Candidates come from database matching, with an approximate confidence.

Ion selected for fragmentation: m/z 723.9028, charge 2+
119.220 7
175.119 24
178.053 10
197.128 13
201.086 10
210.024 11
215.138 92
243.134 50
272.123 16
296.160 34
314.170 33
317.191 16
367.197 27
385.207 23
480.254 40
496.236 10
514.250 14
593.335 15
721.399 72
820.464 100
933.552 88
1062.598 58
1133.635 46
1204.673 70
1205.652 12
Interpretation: EIAAELVQLYAAR (99%)
Monoisotopic mass: 1445.7878 Da; Precursor error: +2.2 ppm; Matched intensity: 94%; Cleavages seen: 10 of 12; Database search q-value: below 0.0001; Neutral mass: 1445.791 Da
What each peak is:
820.46: y7
215.14: a2
933.55: y8
721.40: y6
1204.67: y11
1062.60: y9
243.13: b2
1133.64: y10
480.25: y4
296.16: b3-H2O
314.17: b3
367.20: b4-H2O
175.12: y1
385.21: b4
317.19: y3
272.12: int AAE
593.34: y5
514.25: b5
496.24: b5-H2O
201.09: int AE

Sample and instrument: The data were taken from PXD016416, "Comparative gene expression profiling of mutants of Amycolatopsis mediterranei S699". The sample was taken from Amycolatopsis mediterranei S699. Conditions of this sample: material: cells. For digestion, trypsin was used. Acquisition instrument: Q Exactive.